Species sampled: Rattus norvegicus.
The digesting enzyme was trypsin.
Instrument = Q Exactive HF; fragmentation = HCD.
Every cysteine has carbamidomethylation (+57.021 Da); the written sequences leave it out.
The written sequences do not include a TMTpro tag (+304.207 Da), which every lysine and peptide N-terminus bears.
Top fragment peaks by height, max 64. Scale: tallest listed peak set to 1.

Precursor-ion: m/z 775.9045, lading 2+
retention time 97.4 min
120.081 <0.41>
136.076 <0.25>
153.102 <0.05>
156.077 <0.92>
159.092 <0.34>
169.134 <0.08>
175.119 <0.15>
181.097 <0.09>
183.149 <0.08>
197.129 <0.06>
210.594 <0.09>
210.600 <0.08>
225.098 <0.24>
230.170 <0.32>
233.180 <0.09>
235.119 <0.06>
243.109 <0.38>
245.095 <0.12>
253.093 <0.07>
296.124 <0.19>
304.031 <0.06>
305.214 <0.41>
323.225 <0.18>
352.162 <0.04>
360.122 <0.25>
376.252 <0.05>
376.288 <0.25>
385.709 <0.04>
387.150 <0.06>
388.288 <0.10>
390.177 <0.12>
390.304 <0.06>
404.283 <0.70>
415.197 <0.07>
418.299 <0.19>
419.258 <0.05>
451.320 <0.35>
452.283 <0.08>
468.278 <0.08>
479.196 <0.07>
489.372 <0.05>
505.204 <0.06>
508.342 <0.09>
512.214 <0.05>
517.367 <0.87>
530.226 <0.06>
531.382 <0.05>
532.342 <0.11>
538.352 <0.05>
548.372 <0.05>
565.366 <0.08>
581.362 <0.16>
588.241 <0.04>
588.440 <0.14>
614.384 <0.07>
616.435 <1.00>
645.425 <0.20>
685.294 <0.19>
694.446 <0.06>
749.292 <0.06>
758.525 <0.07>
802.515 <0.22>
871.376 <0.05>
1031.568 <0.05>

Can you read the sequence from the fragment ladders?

The precursor ion (m/z 775.9045, charge 2+) has a neutral mass of 1549.794 Da.

In the y series, reading runs from the C-terminus and begins at water plus a proton (19.018):
y1 156.077: +137.059 = H
y2 243.109: +87.032 = S
y3 390.177: +147.068 = F
y4 505.204: +115.027 = D
y6 749.292: +244.088 = maybe D + E, or M(+15.99) + P; order not shown
The whole peptide (MH+) lies 801.51 above the last y ion, matching a gap, left open

b ladder (N-terminus first), start = proton (1.007):
b1 404.283: +403.276 = V with the terminal +304.21
b2 517.367: +113.084 = L/I
b3 616.435: +99.068 = V
b4 802.515: +186.080 = W

These steps get as far as VLVW{244.088}DFSH, leaving the gaps open. Read L as L or I.

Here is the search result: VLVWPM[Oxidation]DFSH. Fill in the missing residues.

- PM[Oxidation]: calculated 244.088, observed 244.088
The peptide's calculated mass is 1549.792 Da.

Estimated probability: 99%
Assignments:
  120.081 immonium F
  156.077 y1
  159.092 immonium W
  225.098 y2-H2O
  243.109 y2
  245.095 internal-PM[Oxidation]
  305.214 tag ion
  360.122 internal-PM[Oxidation]D
  376.288 a1
  390.177 y3
  404.283 b1
  489.372 a2
  505.204 y4
  517.367 b2
  588.241 y5-CH4SO
  588.440 a3
  616.435 b3
  685.294 y6-CH4SO
  749.292 y6
  802.515 b4
  871.376 y7-CH4SO